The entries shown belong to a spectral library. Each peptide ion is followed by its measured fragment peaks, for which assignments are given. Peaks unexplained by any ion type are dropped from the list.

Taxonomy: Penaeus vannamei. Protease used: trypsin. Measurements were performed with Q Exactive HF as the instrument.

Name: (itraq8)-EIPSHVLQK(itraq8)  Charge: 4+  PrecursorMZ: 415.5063
'102.06': 0.07 imm(E)
'110.07': 0.39 imm(H)
'209.14': 0.06 HV-CO internal
'225.10': 0.07 SH internal
'237.13': 0.07 HV internal
'304.14': 0.10 PSH-H2O internal
'305.21': 0.10 whole tag
'322.15': 0.16 PSH internal
'324.16': 0.05 SHV internal
'406.26': 0.07 a1+
'421.22': 0.16 PSHV internal
'434.25': 1.00 b1+
'434.74': 0.08 b5++
'451.32': 0.34 y1+
'464.80': 0.07 y5++
'534.30': 0.07 PSHVL internal
'547.33': 0.05 b2+
'556.84': 0.12 y7++
'562.35': 0.10 y2-NH3+
'579.37': 0.07 y2+
'692.46': 0.24 y3+
'791.53': 0.09 y4+
Est. probability: 99%

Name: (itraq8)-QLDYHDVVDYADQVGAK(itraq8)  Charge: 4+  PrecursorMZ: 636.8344
'101.07': 0.19 imm(Q)
'110.07': 0.20 imm(H)
'136.08': 0.52 imm(Y)
'451.32': 1.00 y1+
'522.36': 0.13 y2+
'538.77': 0.51 b6++
'579.37': 0.72 y3+
'588.30': 0.32 b7++
'661.38': 0.16 b3+
'695.35': 0.93 b9++
'776.88': 0.14 b10++
Est. probability: 99%

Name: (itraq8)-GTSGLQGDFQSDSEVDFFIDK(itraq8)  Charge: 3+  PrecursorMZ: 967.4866
'101.07': 0.15 imm(Q)
'199.07': 0.16 SE-H2O internal
'217.08': 0.19 SE internal
'235.11': 0.12 DF-CO internal
'263.10': 0.12 DF internal
'276.13': 0.24 FQ internal
'362.23': 0.19 b1+
'451.32': 1.00 y1+
'463.28': 0.18 b2+
'550.31': 0.16 b3+
'566.34': 0.92 y2+
'607.33': 0.27 b4+
'679.43': 0.68 y3+
'720.42': 0.61 b5+
'826.50': 0.48 y4+
'848.48': 0.68 b6+
'905.50': 0.16 b7+
'973.57': 0.26 y5+
'1020.53': 0.76 b8+
'1088.59': 0.39 y6+
'1167.59': 0.35 b9+
'1187.66': 0.16 y7+
'1295.65': 0.32 b10+
Est. probability: 99%

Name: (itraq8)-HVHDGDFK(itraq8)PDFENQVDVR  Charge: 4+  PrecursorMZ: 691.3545
'110.07': 0.54 imm(H)
'175.12': 0.21 y1+
'221.64': 0.11 b1++
'253.09': 0.08 HD internal
'274.19': 1.00 y2+
'305.21': 0.26 whole tag
'339.70': 0.11 b3++
'397.21': 0.15 b4++
'414.27': 0.11 a1+
'442.27': 0.50 b1+
'483.24': 0.25 b6++
'513.34': 0.10 a2+
'515.62': 0.20 b8+++
'541.33': 0.25 b2+
'586.31': 0.11 b10+++
'772.92': 0.14 b8++
'1006.49': 0.16 y8+
'1218.57': 0.27 y10+
Est. probability: 99%

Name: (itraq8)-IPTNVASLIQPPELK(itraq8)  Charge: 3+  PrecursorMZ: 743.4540
'173.13': 0.08 SL-CO internal
'201.12': 0.11 SL internal
'227.10': 0.11 PE internal
'395.75': 0.19 y4++
'418.29': 1.00 b1+
'444.28': 0.65 y5++
'451.32': 0.32 y1+
'564.40': 0.15 y2+
'730.44': 0.25 b4+
'790.50': 0.23 y4+
'829.51': 0.08 b5+
'887.55': 0.76 y5+
'969.57': 0.32 b7-H2O+
'987.58': 0.14 b7+
'998.58': 0.13 y6-NH3+
'1082.65': 0.08 b8-H2O+
Est. probability: 99%